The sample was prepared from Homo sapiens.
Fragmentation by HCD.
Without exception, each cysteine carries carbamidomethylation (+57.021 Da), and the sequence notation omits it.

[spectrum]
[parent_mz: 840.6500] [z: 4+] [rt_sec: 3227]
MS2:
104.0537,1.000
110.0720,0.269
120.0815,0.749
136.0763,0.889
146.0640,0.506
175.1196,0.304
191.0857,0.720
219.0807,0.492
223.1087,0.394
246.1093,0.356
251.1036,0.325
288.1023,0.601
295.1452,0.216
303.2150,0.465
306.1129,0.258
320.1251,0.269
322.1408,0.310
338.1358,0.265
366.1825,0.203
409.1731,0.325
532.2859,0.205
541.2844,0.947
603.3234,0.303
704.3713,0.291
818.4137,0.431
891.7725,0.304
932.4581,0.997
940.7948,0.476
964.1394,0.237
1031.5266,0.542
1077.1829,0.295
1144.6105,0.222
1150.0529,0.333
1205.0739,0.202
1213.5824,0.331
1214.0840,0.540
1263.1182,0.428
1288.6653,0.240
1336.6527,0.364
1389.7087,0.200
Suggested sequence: MSSYAFFVQTCREEHKKKHPDSSVNFAE (low, 60%); else another sequence or form (low, 40%)
Annotated peaks: 104.0537 (imm(M)), 110.0720 (imm(H)), 120.0815 (imm(F)), 136.0763 (imm(Y)), 191.0857 (a2), 219.0807 (b2), 223.1087 (SY-CO internal), 251.1036 (SY internal), 288.1023 (b3-H2O), 295.1452 (FF internal), 306.1129 (b3), 320.1251 (SSY-H2O internal), 322.1408 (SYA internal), 338.1358 (SSY internal), 366.1825 (AFF internal), 409.1731 (SSYA internal), 891.7725 (y22+++), 932.4581 (y16-H2O++), 940.7948 (y23+++), 1150.0529 (y19++), 1205.0739 (y20-H2O++), 1214.0840 (y20++)